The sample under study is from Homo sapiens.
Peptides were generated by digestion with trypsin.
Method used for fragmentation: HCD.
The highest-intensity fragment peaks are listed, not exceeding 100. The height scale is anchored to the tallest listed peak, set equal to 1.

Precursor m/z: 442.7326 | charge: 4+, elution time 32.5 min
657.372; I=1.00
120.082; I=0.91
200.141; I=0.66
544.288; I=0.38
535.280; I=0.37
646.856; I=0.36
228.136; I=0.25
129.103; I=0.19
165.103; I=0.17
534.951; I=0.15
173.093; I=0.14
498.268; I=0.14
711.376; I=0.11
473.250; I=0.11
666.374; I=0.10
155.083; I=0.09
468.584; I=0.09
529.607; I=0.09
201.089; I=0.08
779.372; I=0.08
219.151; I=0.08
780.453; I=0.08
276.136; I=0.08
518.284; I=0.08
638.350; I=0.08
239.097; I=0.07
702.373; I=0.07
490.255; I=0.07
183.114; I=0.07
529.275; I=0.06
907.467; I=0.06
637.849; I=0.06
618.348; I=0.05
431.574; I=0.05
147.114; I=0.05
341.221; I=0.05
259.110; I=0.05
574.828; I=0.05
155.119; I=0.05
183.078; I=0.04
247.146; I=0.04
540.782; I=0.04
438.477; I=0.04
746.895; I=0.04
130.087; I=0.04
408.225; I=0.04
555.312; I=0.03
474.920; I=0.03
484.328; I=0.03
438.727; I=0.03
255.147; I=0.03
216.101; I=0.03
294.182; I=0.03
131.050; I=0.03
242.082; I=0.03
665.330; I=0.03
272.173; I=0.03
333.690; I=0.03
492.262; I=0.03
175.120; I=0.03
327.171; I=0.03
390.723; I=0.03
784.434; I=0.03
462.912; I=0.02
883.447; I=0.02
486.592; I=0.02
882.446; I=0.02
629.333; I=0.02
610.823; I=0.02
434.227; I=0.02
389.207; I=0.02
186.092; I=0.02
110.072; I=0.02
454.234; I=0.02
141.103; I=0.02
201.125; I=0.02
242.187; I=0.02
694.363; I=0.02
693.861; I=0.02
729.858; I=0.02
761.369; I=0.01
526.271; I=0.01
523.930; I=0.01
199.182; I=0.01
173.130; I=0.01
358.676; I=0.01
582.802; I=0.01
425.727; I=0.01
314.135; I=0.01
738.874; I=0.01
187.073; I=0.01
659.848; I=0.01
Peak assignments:
y1	147.11
y2	294.18
y3	408.23
y5	665.33
y6	779.37
y7	907.47
y7++	454.23
y8++	518.28
y9++	574.83
y10++	618.35
y11++	646.86
y11+++	431.57
y12++	711.38
y13++	746.90
y13+++	498.27
b2	276.14
y1-H2O	129.10
y1-NH3	130.09
y6-H2O	761.37
y11-H2O++	637.85
y12-H2O++	702.37
b2-NH3	259.11
prec-NH3++++	438.48
internal-LKKN	484.33
Imm-F	120.08
prec-NH3++++ isotope	438.73
y11-H2O++ isotope	638.35
Putative peptide: FQAEGSLKKNEQNFK, probability 99%
Modified residues: none; Precursor mass error: +3.5 ppm; Explained intensity: 35%; Backbone bonds with an ion: 12 of 14; Protein's organism: Homo sapiens; Order taken from the database: F1-Q2, E11-Q12